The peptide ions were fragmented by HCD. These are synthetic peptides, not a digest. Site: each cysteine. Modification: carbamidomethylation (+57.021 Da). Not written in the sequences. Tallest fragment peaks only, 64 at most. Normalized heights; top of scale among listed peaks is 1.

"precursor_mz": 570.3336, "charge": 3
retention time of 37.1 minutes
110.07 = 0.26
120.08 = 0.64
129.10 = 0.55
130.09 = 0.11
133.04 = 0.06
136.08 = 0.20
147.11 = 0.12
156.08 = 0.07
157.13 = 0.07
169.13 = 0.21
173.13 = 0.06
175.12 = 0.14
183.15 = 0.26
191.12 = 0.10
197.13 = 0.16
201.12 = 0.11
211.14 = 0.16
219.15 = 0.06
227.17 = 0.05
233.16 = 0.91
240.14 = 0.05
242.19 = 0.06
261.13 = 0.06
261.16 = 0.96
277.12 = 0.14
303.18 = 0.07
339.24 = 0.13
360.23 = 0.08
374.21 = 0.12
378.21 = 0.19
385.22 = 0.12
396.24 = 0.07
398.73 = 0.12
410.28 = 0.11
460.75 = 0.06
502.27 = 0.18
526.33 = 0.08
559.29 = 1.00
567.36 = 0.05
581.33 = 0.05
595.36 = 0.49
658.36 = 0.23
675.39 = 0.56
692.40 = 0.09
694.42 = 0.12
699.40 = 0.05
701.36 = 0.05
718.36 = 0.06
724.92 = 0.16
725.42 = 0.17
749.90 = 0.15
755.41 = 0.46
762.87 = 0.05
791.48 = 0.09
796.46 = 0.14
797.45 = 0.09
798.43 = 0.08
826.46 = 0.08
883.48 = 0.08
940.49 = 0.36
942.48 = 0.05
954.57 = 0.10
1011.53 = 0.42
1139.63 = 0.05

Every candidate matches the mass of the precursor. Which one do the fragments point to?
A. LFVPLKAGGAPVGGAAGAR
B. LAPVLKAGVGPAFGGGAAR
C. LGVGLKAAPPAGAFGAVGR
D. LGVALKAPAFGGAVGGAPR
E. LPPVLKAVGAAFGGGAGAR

Which one? A, LFVPLKAGGAPVGGAAGAR.

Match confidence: 0.99
Peak annotations: 120.08 is imm F; 169.13 is int(VP-28); 175.12 is y1; 183.15 is int(PL-28); 197.13 is int(VP); 211.14 is int(PL); 233.16 is a2; 242.19 is int(LK); 261.16 is b2; 303.18 is y3; 339.24 is int(PLK); 360.23 is b3; 374.21 is y4; 378.21 is y9^2; 410.28 is int(PLKA); 502.27 is y6; 559.29 is y7; 595.36 is b13-18^2; 658.36 is y8; 675.39 is y16^2; 724.92 is y17^2; 725.42 is y17^2 iso1; 755.41 is y9; 826.46 is y10; 883.48 is y11; 940.49 is y12; 954.57 is b10; 1011.53 is y13; 1139.63 is y14